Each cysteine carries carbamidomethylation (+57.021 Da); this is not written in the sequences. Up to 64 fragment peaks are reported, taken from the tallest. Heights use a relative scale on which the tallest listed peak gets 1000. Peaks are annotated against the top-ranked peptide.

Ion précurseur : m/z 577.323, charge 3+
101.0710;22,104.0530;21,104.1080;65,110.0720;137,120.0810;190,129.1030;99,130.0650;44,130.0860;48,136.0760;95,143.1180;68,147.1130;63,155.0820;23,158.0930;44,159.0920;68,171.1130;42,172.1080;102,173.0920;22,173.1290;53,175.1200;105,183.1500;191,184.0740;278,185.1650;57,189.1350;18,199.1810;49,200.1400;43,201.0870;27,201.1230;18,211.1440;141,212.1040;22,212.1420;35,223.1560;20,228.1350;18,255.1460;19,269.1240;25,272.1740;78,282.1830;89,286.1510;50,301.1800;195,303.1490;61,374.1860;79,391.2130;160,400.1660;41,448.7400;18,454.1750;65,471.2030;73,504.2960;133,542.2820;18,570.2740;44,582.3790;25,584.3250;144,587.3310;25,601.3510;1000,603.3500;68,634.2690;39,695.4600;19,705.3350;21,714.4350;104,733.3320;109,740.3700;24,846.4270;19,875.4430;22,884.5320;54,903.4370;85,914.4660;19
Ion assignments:
601.3510 → y5
301.1800 → y5++
183.1500 → internal LP-CO
391.2130 → y3
584.3250 → y5-NH3
211.1440 → internal LP
504.2960 → y4
733.3320 → b7
714.4350 → y6
172.1080 → y1-NH3
136.0760 → Y immonium
282.1830 → internal PLA
903.4370 → b9
374.1860 → y3-NH3
471.2030 → internal PNGMA
143.1180 → internal AV-CO
303.1490 → y2-NH3
884.5320 → y8
570.2740 → internal PNGMAV
171.1130 → internal AV
400.1660 → internal PNGM
634.2690 → b6
269.1240 → internal PNG
212.1040 → internal PN
875.4430 → a9
104.0530 → M immonium
846.4270 → b8
189.1350 → y1
Best candidate: YPNGMAVLGLLPLAMR(+14.02) 0.90
Modified residues: methylation on R16
Theoretical neutral mass: 1728.9419 Da
Explained intensity: 62%
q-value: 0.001
Measured neutral mass: 1728.947 Da
Stretches of unproven order: Y1-A6, A14-M15

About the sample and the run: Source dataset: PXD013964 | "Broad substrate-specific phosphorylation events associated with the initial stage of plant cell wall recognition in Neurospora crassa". Source species: Neurospora crassa. The sample: strain: FGSC 2489; genotype: wild type; medium: Vogel's salts, pre-grown on 2% sucrose; treatment: cellobiose; dose: 0.5%; time: 2 minute. Enzyme used for proteolysis: trypsin. Measurements were performed with Q Exactive as the instrument.